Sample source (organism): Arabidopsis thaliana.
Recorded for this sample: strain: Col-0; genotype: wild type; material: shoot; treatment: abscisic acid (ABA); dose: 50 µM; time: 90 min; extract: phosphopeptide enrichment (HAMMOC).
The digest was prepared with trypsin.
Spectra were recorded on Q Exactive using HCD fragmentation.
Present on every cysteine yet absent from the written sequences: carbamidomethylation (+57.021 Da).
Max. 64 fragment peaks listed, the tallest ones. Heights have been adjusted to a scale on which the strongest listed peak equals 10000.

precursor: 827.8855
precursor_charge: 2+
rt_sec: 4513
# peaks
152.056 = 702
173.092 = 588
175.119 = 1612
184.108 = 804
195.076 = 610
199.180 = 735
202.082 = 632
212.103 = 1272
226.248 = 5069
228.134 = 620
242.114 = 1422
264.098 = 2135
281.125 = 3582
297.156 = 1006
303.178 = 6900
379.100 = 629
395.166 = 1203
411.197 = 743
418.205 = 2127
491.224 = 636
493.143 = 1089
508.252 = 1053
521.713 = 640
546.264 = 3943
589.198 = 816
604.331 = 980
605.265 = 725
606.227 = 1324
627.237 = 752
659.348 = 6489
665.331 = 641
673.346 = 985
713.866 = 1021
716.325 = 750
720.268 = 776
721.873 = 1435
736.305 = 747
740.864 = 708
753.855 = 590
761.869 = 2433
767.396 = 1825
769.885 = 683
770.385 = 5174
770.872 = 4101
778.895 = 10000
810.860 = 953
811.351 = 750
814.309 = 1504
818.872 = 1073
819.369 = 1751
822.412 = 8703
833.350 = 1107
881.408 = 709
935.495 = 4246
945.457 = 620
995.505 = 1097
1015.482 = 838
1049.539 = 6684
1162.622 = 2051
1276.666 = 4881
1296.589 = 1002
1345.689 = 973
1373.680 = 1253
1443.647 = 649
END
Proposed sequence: NPS[Phospho]NLNLYLQDQR - confident
Formula: C67H108N21O26P; Calculated mass: 1653.7512 Da; Mass error: +3.2 ppm; Backbone bonds with an ion: 11 of 12; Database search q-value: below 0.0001
Annotation:
175.119  y1
303.178  y2
418.205  y3
546.264  y4
659.348  y5
822.412  y6
935.495  y7
1049.539  y8
1162.622  y9
1276.666  y10
212.103  b2
379.100  b3
493.143  b4
606.227  b5
720.268  b6
833.350  b7
1345.689  y11-H3PO4
673.346  y11-H3PO4(2+)
721.873  y12-H3PO4(2+)
195.076  b2-NH3
281.125  b3-H3PO4
395.166  b4-H3PO4
508.252  b5-H3PO4
589.198  b5-NH3
184.108  a2
778.895  precursor-H3PO4(2+)
818.872  precursor-H2O(2+)
819.369  precursor-NH3(2+)
228.134  internal NL